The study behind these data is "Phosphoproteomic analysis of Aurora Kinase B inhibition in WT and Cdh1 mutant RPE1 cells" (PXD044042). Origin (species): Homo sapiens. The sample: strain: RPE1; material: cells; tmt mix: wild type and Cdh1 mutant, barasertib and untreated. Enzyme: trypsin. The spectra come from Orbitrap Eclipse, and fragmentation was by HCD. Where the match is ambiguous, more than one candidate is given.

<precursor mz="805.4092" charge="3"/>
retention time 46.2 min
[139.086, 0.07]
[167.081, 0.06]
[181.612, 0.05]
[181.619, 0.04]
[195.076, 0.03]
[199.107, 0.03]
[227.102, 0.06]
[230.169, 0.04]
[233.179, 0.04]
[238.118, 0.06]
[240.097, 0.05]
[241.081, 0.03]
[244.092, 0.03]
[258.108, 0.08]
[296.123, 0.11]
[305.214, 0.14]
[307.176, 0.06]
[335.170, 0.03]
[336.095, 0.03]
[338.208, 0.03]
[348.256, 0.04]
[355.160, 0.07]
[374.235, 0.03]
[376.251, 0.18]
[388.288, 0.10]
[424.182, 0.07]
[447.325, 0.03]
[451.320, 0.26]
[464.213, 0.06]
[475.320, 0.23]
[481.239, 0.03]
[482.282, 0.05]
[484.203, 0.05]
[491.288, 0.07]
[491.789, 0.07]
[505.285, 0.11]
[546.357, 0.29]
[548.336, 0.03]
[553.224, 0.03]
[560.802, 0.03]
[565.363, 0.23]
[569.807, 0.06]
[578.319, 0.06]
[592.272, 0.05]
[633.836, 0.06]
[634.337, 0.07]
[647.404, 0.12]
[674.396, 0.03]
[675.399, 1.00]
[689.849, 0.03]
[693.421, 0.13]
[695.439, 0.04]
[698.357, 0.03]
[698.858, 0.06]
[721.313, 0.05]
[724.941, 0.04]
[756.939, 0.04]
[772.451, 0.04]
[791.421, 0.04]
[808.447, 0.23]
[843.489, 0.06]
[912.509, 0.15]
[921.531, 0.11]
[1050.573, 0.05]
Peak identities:
y1 +K[+304.2071]: 451.32
y2 +N: 565.36
y3 +Q: 693.42
y4 +D: 808.45
y5 +L: 921.53
y6 +E: 1050.57
b1 +[+304.2071]-A: 376.25
b2 +V: 475.32
b3 +A: 546.36
b4 +E: 675.40
b5 +P: 772.45
b6 +A: 843.49
y2-NH3: 548.34
y4-NH3: 791.42
b7-H3PO4: 912.51
a1: 348.26
a2: 447.33
a4: 647.40
int(EP-CO): 199.11
int(EP): 227.10
int(EQ-H2O): 240.10
int(DQ): 244.09
int(EQ): 258.11
int(PAS[+79.9663]): 336.10
int(PEQ): 355.16
int(PEQE): 484.20
whole tag: 305.21
Proposed peptide: [+304.2071]-AVAEPAS[+79.9663]PEQELDQNK[+304.2071] [0.99]
Mods: a TMTpro tag on the N-terminus, phosphorylation on S7 and a TMTpro tag on K16
Molecular formula: C88[13C]14H167N22[15N]4O38P
Calculated monoisotopic mass: 2413.2023 Da
From protein: Proliferation marker protein Ki-67 (MKI67, P46013)
Position in protein: 302-317
Organism: Homo sapiens
Measured neutral mass: 2413.206 Da
Cleavage: one end was not made by the enzyme